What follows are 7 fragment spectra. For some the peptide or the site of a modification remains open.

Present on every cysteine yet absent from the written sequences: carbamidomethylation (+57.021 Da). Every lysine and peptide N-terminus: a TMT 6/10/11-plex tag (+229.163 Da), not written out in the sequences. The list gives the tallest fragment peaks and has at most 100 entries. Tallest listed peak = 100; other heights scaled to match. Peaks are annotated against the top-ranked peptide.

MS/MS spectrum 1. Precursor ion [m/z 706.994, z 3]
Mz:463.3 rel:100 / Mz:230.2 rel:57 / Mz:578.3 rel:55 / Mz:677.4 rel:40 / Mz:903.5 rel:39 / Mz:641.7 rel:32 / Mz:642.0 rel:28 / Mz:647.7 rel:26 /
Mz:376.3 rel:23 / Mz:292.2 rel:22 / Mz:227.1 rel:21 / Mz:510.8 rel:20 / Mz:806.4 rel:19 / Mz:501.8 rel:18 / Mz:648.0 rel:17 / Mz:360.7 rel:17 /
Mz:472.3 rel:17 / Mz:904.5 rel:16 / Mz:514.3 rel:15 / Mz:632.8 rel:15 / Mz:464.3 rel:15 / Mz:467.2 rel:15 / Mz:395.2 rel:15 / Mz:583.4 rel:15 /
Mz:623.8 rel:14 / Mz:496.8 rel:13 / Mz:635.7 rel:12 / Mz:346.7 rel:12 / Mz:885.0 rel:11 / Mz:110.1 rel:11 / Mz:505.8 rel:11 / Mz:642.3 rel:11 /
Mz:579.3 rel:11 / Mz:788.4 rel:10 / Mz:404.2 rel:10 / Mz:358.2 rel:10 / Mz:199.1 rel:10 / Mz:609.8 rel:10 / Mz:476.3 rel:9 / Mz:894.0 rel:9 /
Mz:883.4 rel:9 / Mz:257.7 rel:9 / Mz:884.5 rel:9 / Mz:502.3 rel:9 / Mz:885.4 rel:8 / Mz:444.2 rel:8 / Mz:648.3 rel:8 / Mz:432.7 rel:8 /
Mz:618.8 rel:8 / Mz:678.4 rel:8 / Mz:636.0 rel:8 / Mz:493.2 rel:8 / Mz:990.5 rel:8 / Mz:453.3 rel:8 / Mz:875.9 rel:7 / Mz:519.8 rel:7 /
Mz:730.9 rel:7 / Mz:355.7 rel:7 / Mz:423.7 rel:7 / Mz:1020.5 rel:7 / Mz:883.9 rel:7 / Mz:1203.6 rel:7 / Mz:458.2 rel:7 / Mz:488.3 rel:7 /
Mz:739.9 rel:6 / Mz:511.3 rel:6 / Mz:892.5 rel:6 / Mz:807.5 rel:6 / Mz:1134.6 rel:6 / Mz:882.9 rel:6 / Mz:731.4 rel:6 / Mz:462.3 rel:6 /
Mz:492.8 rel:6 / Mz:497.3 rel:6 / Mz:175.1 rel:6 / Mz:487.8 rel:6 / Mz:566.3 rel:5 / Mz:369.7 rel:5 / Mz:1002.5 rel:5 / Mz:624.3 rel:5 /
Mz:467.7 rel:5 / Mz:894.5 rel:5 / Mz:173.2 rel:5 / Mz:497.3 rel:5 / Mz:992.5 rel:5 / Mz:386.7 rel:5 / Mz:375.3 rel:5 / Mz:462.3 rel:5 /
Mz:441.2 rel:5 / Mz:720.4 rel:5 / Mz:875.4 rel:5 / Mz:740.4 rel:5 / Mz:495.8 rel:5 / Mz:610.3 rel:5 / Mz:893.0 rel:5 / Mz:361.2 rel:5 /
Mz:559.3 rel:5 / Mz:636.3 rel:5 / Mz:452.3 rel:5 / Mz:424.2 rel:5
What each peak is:
376.3 y_1 +K
463.3 y_2 +S
578.3 y_3 +D
677.4 y_4 +V
806.4 y_5 +E
903.5 y_6 +P
452.3 y_6 2+
358.2 b_1 +Q
514.3 b_2 +R
257.7 b_2 2+
453.3 b_5 2+ +S[+79.9663]HS
788.4 y_5-H2O
1203.6 y_10-H3PO4
642.3 y_10-H2O 2+
497.3 b_2-NH3
583.4 b_3-H3PO4
292.2 b_3-H3PO4 2+
720.4 b_4-H3PO4
360.7 b_4-H3PO4 2+
432.7 b_6-H3PO4 2+
476.3 b_7-H3PO4 2+
648.3 b_9-H2O 2+
404.2 b_5-H3PO4 2+ or y_5 2+
110.1 immonium H
464.3 y_2 M+1
678.4 y_4 M+1
904.5 y_6 M+1
Top hit: QRS[+79.9663]HSGSS[+79.9663]PEVDSK
Conf.: 85%
Could also be: QRS[+79.9663]HS[+79.9663]GSSPEVDSK (5%)
The doubt is over which residue is modified.
Residues the ladder does not order: S3-S5, G6-S8

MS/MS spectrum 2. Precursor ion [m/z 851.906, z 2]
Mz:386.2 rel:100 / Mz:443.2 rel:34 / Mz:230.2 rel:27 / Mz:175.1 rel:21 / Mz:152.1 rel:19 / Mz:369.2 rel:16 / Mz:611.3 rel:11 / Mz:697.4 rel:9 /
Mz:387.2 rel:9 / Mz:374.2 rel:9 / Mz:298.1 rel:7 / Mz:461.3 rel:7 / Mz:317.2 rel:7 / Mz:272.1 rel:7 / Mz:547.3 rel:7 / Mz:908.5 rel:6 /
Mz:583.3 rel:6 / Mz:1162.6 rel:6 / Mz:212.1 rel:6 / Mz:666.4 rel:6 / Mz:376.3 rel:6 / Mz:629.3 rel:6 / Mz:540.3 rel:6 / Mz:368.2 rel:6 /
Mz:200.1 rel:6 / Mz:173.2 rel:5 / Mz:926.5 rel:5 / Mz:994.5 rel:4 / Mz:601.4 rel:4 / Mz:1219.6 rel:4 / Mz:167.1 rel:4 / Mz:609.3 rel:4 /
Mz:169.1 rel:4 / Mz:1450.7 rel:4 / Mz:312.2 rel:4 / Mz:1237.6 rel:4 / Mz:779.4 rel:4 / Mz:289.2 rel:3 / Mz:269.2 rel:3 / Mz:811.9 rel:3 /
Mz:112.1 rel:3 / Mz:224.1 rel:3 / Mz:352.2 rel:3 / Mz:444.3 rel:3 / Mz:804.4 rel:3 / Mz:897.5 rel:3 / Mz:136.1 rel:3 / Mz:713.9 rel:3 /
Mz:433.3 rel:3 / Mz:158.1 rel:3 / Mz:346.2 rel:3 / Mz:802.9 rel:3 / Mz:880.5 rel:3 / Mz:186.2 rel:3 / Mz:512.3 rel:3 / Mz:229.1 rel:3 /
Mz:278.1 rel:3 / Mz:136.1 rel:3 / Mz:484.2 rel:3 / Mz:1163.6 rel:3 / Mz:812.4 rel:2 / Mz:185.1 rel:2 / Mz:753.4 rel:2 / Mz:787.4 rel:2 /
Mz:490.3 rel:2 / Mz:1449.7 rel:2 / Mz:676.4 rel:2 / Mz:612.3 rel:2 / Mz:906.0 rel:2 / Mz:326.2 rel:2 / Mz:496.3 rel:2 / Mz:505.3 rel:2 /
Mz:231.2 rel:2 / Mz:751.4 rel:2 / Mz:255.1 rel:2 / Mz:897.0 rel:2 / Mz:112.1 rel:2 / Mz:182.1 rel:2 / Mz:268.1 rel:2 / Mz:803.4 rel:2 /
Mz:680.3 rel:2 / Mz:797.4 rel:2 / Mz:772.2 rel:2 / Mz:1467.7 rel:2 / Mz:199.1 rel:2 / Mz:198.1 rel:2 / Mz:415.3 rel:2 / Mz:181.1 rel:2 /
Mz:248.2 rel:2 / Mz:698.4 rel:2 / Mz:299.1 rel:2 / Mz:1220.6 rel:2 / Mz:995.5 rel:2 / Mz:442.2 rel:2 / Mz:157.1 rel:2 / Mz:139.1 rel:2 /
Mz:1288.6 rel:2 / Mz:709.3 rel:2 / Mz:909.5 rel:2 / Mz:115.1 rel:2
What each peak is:
175.1 y_1 +R
386.2 y_3 +PN
697.4 y_6 +PVD
897.5 y_8 +AE
994.5 y_9 +P
1162.6 y_11 +PA
317.2 b_1 +S
374.2 b_2 +G
709.3 b_5 +S[+79.9663]PA
157.1 y_1-H2O
158.1 y_1-NH3
272.1 y_2-NH3
368.2 y_3-H2O
369.2 y_3-NH3
484.2 y_4-NH3
583.3 y_5-NH3
680.3 y_6-NH3
880.5 y_8-NH3
1288.6 y_13-H3PO4
443.2 b_3-H3PO4
540.3 b_4-H3PO4
611.3 b_5-H3PO4
779.4 b_7-H3PO4
908.5 b_8-H3PO4
1219.6 b_11-H3PO4
346.2 a_2
387.2 y_3 M+1
444.3 b_3-H3PO4 M+1
612.3 b_5-H3PO4 M+1
698.4 y_6 M+1
909.5 b_8-H3PO4 M+1
995.5 y_9 M+1
1163.6 y_11 M+1
1220.6 b_11-H3PO4 M+1
Top hit: SGS[+79.9663]PAPAEPVDPNR
Conf.: 90%
Could also be: RFFS[+79.9663]M[+15.9949]APGPDPR (5%)
Residues the ladder does not order: P4-A5, A7-E8, P9-D11, P12-N13

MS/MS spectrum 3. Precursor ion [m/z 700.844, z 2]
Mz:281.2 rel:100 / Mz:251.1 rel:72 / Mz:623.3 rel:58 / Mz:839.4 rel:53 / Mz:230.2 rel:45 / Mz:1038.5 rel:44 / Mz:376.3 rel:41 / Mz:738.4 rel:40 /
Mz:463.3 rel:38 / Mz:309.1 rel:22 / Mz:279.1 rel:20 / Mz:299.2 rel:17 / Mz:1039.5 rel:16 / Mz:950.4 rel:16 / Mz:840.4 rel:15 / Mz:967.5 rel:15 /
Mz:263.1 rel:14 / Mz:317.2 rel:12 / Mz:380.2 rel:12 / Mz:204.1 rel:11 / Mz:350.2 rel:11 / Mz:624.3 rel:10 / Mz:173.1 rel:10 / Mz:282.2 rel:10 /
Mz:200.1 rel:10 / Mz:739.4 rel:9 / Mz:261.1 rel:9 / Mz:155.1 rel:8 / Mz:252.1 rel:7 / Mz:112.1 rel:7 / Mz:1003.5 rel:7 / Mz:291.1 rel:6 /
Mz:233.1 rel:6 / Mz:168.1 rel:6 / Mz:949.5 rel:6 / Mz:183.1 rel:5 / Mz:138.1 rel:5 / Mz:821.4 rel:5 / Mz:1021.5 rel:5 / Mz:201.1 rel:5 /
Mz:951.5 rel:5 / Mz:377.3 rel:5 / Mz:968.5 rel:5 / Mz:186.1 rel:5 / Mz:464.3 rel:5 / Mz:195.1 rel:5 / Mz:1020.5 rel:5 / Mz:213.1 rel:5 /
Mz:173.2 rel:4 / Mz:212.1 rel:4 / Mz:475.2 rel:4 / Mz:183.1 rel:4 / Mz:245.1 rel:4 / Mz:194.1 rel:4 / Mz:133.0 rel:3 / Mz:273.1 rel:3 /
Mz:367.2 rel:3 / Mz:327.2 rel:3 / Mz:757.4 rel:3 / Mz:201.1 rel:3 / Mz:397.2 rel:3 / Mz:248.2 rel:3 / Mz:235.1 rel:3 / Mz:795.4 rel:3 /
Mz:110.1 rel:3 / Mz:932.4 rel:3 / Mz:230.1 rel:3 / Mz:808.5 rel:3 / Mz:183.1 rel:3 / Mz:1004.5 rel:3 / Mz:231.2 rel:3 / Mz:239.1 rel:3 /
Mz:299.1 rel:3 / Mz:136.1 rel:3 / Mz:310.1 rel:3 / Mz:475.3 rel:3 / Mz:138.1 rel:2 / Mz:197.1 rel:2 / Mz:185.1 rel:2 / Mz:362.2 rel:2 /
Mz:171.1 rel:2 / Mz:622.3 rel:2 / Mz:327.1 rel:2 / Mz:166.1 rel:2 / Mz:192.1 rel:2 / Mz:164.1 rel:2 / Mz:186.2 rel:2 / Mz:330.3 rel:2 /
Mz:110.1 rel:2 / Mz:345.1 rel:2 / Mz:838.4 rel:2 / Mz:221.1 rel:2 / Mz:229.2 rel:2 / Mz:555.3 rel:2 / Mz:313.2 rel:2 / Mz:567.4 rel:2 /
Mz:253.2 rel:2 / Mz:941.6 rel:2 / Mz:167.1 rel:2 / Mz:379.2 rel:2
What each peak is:
376.3 y_1 +K
397.2 b_1 +S[+79.9663]
623.3 b_3 +PE
738.4 b_4 +N[+0.9840]
839.4 b_5 +T
821.4 b_5-H2O
950.4 b_6-H2O
377.3 y_1 M+1
624.3 b_3 M+1
739.4 b_4 M+1
840.4 b_5 M+1
Top hit: S[+79.9663]PEN[+0.9840]TEGK
Conf.: 80%

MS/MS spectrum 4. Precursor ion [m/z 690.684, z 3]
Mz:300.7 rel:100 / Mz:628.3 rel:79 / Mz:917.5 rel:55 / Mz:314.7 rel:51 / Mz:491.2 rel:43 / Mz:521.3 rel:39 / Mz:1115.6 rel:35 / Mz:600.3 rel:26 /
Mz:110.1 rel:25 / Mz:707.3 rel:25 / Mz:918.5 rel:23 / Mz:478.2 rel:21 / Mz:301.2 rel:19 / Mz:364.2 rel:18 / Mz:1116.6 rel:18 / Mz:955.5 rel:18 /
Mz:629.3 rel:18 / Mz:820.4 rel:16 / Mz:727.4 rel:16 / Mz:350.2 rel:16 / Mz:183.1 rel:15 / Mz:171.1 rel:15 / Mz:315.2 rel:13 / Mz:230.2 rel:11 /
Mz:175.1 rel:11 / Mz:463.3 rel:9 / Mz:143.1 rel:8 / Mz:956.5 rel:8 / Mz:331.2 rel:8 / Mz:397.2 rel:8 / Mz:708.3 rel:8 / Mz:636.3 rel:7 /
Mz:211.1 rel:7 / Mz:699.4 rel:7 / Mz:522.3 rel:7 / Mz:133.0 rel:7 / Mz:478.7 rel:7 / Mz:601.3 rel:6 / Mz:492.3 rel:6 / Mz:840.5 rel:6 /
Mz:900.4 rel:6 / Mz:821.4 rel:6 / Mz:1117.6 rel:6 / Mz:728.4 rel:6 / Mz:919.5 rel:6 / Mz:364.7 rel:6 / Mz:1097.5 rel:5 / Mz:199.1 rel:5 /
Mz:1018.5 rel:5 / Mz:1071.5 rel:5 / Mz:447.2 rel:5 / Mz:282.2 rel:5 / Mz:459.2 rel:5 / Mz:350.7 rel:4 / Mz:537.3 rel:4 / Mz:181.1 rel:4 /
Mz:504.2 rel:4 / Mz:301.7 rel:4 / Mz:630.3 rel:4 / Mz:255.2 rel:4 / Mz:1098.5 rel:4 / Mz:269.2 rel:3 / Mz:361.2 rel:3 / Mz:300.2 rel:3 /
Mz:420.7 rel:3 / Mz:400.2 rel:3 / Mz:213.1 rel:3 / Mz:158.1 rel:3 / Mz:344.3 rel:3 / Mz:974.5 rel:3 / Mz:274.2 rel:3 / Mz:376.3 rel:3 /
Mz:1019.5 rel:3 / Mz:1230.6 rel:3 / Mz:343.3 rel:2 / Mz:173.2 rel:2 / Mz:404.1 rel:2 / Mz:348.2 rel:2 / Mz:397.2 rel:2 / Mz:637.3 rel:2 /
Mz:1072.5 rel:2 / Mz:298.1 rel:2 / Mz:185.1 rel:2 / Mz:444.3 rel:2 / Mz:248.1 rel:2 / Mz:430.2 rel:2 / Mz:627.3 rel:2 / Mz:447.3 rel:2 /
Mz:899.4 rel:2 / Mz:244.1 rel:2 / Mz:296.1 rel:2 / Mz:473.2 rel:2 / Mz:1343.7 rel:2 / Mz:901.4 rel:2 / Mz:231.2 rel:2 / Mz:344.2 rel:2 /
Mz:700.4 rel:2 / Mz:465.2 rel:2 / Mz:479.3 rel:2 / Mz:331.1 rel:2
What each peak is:
175.1 y_1 +R
331.2 y_2 +R
955.5 y_7
478.2 y_7 2+
344.3 b_1 +N
491.2 b_2 +F
707.3 b_4 +SE
820.4 b_5 +L
1115.6 b_7 +QS[+79.9663]
158.1 y_1-NH3
473.2 b_2-H2O
899.4 b_13-H3PO4 2+
463.3 a_2
492.3 b_2 M+1
708.3 b_4 M+1
956.5 y_7 M+1
1116.6 b_7 M+1
Top hit: NFSELQS[+79.9663]ILDWPRR
Conf.: 50%
Could also be: LMPT[+79.9663]SSGVAGACAARRR (5%)

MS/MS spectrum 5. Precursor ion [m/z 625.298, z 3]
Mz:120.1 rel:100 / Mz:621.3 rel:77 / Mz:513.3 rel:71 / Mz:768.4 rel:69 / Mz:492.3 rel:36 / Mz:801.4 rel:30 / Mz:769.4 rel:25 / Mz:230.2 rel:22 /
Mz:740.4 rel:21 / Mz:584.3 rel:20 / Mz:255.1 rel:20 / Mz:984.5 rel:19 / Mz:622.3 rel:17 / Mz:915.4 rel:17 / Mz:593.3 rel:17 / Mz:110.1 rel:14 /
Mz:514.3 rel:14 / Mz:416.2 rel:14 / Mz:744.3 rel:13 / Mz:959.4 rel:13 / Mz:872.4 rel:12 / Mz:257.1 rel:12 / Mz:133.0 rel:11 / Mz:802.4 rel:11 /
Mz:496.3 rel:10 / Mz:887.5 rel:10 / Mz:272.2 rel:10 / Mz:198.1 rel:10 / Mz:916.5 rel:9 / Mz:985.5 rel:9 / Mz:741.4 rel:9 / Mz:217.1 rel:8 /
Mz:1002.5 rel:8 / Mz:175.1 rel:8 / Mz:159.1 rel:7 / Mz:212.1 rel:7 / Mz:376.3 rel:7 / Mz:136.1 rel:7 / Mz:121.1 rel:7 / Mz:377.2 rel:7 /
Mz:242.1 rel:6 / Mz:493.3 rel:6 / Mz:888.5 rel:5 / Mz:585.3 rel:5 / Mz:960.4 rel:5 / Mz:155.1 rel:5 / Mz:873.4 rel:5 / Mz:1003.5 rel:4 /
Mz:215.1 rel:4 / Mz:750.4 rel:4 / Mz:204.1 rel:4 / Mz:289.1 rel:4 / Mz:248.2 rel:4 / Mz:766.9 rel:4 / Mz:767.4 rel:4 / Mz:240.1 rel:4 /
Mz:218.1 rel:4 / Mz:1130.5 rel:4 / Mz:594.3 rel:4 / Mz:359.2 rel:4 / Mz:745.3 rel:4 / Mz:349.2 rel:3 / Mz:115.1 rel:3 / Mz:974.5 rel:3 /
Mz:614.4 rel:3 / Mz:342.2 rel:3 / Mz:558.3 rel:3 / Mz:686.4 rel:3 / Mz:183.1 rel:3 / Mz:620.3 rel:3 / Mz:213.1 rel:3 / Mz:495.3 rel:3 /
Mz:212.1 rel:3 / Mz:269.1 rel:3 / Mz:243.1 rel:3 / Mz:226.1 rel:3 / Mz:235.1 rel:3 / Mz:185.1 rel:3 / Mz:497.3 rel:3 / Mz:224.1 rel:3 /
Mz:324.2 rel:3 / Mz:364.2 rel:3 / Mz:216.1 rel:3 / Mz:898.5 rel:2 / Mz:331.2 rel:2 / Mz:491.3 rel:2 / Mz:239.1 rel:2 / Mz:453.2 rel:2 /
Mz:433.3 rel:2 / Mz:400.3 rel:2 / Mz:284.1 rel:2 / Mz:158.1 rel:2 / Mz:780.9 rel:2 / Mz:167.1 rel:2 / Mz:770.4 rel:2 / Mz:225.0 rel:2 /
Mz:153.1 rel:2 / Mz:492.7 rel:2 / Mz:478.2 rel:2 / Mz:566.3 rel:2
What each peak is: none made
Top hit: not identified

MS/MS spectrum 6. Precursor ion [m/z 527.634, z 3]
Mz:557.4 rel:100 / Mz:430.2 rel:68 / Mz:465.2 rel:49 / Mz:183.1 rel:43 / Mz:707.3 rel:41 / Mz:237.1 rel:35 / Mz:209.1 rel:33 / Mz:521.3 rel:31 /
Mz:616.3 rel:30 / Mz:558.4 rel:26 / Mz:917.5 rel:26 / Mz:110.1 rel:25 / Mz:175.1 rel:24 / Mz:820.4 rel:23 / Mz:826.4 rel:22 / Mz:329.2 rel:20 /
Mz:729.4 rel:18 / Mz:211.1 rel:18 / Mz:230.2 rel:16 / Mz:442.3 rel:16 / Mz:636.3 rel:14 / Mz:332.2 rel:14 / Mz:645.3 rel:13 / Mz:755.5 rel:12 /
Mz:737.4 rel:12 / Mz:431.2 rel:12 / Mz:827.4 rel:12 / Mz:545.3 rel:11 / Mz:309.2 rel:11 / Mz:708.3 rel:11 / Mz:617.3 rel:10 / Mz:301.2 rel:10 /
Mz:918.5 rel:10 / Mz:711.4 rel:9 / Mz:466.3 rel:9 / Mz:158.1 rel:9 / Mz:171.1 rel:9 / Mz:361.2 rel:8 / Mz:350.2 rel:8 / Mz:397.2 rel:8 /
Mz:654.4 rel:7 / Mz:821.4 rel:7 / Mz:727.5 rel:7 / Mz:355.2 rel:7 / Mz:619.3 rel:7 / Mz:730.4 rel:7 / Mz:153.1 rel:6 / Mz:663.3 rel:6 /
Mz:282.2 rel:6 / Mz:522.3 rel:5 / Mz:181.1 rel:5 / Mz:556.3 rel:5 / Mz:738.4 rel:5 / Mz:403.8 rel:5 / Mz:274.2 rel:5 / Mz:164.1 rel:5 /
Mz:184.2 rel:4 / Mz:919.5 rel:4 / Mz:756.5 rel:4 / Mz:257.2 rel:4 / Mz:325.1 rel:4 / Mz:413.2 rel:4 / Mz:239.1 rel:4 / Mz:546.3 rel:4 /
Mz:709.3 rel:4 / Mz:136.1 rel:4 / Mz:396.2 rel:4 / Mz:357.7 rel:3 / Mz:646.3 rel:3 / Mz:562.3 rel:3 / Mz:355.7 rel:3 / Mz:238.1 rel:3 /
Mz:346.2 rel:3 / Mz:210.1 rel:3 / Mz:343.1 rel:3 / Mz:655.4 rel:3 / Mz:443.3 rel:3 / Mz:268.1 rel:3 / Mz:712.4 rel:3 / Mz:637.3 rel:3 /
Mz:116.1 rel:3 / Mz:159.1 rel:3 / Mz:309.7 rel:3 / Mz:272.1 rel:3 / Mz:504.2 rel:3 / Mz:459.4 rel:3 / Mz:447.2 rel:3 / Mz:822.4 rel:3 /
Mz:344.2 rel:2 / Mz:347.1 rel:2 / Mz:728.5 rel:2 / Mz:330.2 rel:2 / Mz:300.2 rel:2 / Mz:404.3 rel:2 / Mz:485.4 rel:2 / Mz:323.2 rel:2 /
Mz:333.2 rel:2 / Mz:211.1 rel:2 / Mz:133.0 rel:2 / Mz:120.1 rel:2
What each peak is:
557.4 y_2 +T[+79.9663]K
654.4 y_3 +P
755.5 y_4 +T
343.1 b_1 +I
430.2 b_2 +S
616.3 b_4 +EG
729.4 b_5 +L
826.4 b_6 +P
459.4 y_2-H3PO4
230.2 y_2-H3PO4 2+
556.3 y_3-H3PO4
636.3 y_3-H2O
737.4 y_4-H2O
329.2 y_4-H3PO4 2+
711.4 b_5-H2O
431.2 b_2 M+1
558.4 y_2 M+1
617.3 b_4 M+1
655.4 y_3 M+1
712.4 b_5-H2O M+1
730.4 b_5 M+1
738.4 y_4-H2O M+1
756.5 y_4 M+1
827.4 b_6 M+1
Top hit: ISEGLPTPT[+79.9663]K
Conf.: 85%
Could also be: ISEGLPT[+79.9663]PTK (5%)
The doubt is over which residue is modified.
Residues the ladder does not order: E3-G4, T9-K10

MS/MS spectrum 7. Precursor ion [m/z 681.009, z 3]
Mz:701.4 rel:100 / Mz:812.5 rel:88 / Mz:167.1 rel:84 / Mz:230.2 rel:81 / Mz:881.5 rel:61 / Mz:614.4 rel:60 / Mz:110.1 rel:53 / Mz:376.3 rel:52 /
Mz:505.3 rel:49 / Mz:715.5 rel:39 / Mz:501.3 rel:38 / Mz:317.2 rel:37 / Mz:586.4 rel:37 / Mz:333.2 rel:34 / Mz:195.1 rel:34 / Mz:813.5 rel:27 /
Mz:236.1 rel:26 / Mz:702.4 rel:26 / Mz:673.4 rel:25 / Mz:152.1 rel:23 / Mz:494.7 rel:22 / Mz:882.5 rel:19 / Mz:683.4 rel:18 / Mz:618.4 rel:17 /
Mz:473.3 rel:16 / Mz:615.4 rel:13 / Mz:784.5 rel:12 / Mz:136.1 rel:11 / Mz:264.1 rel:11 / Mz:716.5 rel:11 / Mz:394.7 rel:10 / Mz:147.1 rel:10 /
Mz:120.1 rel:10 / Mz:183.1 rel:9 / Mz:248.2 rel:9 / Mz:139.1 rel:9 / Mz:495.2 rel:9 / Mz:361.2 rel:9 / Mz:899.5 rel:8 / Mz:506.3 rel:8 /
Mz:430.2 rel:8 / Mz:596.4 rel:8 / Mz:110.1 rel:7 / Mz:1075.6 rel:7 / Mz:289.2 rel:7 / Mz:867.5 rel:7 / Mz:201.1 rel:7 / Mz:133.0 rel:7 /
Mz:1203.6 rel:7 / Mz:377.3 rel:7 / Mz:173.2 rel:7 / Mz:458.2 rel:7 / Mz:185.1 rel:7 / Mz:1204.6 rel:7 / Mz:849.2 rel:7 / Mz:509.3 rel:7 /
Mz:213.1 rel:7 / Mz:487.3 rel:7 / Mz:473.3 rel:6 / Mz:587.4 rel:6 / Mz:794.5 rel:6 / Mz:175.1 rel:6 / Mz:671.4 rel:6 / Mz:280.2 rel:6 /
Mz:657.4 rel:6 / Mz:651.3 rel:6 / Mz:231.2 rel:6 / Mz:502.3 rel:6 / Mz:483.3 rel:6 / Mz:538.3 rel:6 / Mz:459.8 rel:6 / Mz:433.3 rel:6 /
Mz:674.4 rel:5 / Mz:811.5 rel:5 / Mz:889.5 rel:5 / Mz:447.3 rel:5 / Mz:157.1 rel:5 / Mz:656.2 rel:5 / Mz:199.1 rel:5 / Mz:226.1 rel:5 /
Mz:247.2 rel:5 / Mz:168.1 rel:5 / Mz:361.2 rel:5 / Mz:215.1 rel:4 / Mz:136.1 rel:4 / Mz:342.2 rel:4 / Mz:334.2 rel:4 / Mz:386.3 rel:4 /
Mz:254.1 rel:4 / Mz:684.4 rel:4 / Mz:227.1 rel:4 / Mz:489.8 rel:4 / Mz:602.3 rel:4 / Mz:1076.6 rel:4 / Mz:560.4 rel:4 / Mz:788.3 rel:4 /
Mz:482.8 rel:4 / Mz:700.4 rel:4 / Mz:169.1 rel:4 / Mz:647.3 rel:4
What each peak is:
376.3 y_1 +K
505.3 y_2 +E
618.4 y_3 +I
715.5 y_4 +P
317.2 b_1 +S
501.3 b_3 +PS
614.4 b_4 +L
701.4 b_5 +S
487.3 y_2-H2O
881.5 y_6-H3PO4
489.8 y_7-H3PO4 2+
596.4 b_4-H2O
683.4 b_5-H2O
867.5 b_7-H3PO4
482.8 b_8-H3PO4 2+
289.2 a_1
386.3 a_2
473.3 a_3
586.4 a_4
673.4 a_5
784.5 y_5-H3PO4 or b_13-H3PO4 2+
377.3 y_1 M+1
502.3 b_3 M+1
506.3 y_2 M+1
615.4 b_4 M+1
684.4 b_5-H2O M+1
702.4 b_5 M+1
716.5 y_4 M+1
Top hit: SPSLSPS[+79.9663]PPS[+79.9663]PIEK
Conf.: 95%
Residues the ladder does not order: P2-S3, P6-S10

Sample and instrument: The specimen is from Mus musculus. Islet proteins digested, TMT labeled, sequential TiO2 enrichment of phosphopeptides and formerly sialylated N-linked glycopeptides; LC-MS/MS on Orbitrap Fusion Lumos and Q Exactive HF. MS2 resolution: low (0.5 m/z tolerance).